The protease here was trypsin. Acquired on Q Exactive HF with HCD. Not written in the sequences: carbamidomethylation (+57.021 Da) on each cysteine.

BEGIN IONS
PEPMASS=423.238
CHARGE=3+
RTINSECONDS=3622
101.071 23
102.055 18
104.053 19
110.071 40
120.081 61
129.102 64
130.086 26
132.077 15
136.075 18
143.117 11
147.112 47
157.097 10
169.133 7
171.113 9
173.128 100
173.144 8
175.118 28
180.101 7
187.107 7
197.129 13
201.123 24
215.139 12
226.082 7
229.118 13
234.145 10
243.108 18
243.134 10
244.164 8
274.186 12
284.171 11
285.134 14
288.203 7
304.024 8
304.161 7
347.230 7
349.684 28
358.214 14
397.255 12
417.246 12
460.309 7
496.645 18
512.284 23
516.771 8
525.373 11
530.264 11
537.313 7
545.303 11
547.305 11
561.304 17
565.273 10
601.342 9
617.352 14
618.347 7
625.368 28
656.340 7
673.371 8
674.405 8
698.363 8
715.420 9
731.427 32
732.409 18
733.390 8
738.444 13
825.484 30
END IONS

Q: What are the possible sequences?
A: TVNQSLLDLHK
Reliability: 99%

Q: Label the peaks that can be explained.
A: 101.071 immonium Q, 110.071 immonium H, 129.102 y1-H2O, 130.086 y1-NH3, 147.112 y1, 173.128 a2, 201.123 b2, 284.171 y2, 397.255 y3, 512.284 y4, 530.264 b5, 561.304 b10²⁺, 625.368 y5, 738.444 y6, 825.484 y7